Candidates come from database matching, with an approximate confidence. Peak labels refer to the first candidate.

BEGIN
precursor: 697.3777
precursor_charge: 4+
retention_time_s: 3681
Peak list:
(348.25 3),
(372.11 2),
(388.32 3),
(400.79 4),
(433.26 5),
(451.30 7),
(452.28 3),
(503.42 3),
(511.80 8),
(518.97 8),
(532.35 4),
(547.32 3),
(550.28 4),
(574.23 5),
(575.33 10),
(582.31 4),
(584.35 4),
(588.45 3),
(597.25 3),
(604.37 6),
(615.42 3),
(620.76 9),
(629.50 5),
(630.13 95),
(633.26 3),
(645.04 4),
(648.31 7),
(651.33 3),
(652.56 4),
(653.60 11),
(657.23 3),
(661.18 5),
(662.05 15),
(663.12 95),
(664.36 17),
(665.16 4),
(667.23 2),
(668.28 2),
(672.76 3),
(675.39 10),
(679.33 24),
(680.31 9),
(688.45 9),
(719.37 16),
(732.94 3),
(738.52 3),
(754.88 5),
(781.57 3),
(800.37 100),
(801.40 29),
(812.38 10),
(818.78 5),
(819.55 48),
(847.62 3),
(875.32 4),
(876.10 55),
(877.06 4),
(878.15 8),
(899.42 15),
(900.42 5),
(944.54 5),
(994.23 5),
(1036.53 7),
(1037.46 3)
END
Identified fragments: 574.23 [y5] | 800.37 [y7 +PE] | 899.42 [y8 +V] | 1036.53 [y9 +H] | 575.33 [y10++ +I] | 675.39 [y12++ +AE] | 662.05 [b6++] | 719.37 [b7++ +D] | 819.55 [b9++ +AE] | 876.10 [b10++ +I] | 944.54 [b11++ +H] | 630.13 [b11+++] | 663.12 [b12+++ +V] | 801.40 [y7 M+1] | 900.42 [y8 M+1] | 1037.46 [y9 M+1]
Candidate sequences:
#1 [+304.2071]-DELIK[+304.2071]DDAEIHVPEEQAAR - 99%
Modified residues: a TMTpro tag on the N-terminus and a TMTpro tag on K5
Elemental formula: C108[13C]14H198N28[15N]4O41
Monoisotopic mass: 2785.4743 Da
Precursor error: +2.6 ppm
Intensity explained: 67%
Backbone bonds with an ion: 7 of 18
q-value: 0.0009
Neutral mass: 2785.482 Da

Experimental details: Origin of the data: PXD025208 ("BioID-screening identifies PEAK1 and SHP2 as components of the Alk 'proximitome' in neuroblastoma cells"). The sample was taken from Homo sapiens. Sample details: strain: neuroblastoma cell line expressing inducible ALK-BirA*; material: cells; extract: streptavidin pull-down of biotinylated proteins. Digestion enzyme: trypsin. Which instrument and fragmentation? Orbitrap Fusion Lumos and CID. Fragment masses are of low resolution, good to about 0.5 m/z.